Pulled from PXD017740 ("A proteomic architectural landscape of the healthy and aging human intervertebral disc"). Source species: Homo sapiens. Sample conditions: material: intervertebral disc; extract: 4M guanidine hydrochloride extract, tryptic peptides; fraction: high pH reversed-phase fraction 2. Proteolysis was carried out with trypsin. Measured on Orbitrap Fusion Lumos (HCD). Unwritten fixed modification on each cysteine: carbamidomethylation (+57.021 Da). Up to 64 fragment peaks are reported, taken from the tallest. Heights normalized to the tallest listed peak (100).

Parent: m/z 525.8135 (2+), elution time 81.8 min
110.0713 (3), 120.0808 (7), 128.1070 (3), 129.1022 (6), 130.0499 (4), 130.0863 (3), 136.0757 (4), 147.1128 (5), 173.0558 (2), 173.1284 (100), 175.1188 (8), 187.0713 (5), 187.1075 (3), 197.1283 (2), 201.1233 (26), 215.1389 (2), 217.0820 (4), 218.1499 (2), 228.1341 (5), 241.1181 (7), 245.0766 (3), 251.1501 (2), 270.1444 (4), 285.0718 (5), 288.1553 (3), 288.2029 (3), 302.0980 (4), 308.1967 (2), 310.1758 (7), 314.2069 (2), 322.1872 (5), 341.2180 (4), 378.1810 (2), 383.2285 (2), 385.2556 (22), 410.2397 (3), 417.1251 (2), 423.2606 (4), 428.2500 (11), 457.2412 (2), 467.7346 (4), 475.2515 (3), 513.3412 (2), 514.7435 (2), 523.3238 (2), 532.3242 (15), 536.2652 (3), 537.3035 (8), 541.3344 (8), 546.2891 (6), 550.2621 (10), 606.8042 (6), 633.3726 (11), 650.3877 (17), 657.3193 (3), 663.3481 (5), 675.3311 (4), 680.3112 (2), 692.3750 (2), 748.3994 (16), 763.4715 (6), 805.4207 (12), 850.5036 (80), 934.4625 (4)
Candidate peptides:
#1 TVSIINIYK (confident, 99%)
PTMs: none; Elemental formula: C49H83N11O14; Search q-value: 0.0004; Protein: Procollagen C-endopeptidase enhancer 2 (PCOLCE2, Q9UKZ9); Precursor neutral mass: 1049.612 Da; Termini: one end was not made by the enzyme
Labelled peaks: 147.11 is y1, 310.18 is y2, 423.26 is y3, 537.30 is y4, 650.39 is y5, 763.47 is y6, 850.50 is y7, 201.12 is b2, 288.16 is b3, 129.10 is y1-18, 130.09 is y1-17, 270.14 is b3-18, 383.23 is b4-18, 173.13 is a2, 187.11 is VS internal, 228.13 is IN internal, 314.21 is SII internal, 341.22 is IIN internal, 428.25 is SIIN internal, 136.08 is Y immonium